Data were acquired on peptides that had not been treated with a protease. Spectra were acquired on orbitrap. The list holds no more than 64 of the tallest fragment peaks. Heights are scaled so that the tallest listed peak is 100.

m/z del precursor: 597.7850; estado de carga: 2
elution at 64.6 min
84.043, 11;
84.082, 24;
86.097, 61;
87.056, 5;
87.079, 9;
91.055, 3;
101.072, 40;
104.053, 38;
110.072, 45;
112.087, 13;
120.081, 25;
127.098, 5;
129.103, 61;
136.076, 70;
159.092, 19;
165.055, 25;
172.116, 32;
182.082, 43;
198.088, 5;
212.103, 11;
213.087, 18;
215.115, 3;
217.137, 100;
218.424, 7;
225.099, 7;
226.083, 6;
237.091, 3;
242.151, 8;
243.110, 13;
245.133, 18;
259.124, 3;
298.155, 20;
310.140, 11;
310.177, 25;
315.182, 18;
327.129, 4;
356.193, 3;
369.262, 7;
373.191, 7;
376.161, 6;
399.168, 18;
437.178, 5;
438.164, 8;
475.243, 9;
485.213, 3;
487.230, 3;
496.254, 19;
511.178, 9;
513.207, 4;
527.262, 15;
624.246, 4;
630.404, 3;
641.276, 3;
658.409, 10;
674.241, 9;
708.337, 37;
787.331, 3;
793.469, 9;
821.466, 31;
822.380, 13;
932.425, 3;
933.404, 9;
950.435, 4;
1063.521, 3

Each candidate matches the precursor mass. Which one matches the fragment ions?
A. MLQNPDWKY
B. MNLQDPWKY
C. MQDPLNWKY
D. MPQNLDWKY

The answer is A, MLQNPDWKY.

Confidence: confident
Annotation:
K-NH3 immonium: 84.08
L/I immonium: 86.10
N immonium: 87.06
Q immonium: 101.07
M immonium: 104.05
Y immonium: 136.08
W immonium: 159.09
y1: 182.08
int NP: 212.10
int PD: 213.09
int QN-CO: 215.12
a2: 217.14
int LQ: 242.15
int QN: 243.11
b2: 245.13
y2: 310.18
int WK: 315.18
int NPD: 327.13
int LQN: 356.19
b3: 373.19
int PDW: 399.17
b4: 487.23
y3: 496.25
int NPDW: 513.21
int PDWK: 527.26
y5: 708.34
y6: 822.38
y7-H2O: 932.43
y7-NH3: 933.40
y7: 950.44
y8: 1063.52